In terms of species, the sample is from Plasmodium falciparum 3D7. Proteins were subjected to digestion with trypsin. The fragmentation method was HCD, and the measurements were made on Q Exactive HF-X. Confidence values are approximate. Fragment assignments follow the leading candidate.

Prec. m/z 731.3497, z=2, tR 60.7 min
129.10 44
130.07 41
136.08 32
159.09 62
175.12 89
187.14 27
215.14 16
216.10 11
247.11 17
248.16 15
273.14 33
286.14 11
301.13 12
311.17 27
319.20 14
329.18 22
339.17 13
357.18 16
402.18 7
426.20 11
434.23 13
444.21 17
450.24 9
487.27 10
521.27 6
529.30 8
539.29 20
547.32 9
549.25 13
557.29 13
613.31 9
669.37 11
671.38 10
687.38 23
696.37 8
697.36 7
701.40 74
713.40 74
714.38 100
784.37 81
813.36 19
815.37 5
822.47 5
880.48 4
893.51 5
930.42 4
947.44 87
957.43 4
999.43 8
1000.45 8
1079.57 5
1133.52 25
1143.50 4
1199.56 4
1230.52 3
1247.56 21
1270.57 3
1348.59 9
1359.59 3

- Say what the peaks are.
  136.08: imm(Y); 159.09: imm(W); 175.12: y1+; 187.14: a2+; 215.14: b2+; 216.10: internal-TN; 273.14: internal-NW-CO; 301.13: internal-NW; 311.17: b3-H2O+; 329.18: b3+; 402.18: internal-TNW; 450.24: y3+; 613.31: y4+; 784.37: y6+; 930.42: y7-NH3+; 947.44: y7+; 1133.52: y8+; 1247.56: y9+

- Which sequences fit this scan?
  ITNWYGNYQFR, high, 99%